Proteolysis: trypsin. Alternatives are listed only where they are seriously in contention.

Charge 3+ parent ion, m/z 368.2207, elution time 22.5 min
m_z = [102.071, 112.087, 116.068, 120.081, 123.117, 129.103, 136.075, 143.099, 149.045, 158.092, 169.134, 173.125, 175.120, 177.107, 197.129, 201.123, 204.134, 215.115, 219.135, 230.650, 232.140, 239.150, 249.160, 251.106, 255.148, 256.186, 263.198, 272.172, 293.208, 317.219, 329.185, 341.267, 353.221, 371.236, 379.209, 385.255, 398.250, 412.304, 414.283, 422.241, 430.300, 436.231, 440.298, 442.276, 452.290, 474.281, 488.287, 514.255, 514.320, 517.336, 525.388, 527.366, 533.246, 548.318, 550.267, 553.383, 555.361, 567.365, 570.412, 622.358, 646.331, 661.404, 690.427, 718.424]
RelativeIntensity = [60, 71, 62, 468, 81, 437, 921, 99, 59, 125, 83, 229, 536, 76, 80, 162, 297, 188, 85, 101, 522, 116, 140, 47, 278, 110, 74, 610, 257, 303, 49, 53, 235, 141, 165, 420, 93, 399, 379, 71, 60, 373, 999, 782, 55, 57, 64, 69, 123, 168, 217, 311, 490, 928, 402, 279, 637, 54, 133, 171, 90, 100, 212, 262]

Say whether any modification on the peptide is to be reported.
No reportable modification.

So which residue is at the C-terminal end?
Arginine (R)

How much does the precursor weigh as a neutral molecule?
Taking the proton mass 1.00728 off the m/z and then multiplying by 3 gives 1101.640 Da.

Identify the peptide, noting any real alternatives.
* VRIAINGFGR 0.99

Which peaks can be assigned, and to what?
112.087 (immonium R-NH3); 120.081 (b2-NH3++); 158.092 (y1-NH3); 175.120 (y1); 215.115 (y2-NH3); 232.140 (y2); 239.150 (b2-NH3); 341.267 (a3); 379.209 (y3); 412.304 (a4); 436.231 (y4); 440.298 (b4); 525.388 (a5); 533.246 (y5-NH3); 553.383 (b5); 646.331 (y6-NH3)

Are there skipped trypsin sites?
Missed after R2; count 1.

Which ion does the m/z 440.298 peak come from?
The ion observed at m/z 440.298 is b4. It represents the first 4 residues (VRIA), charge 1+.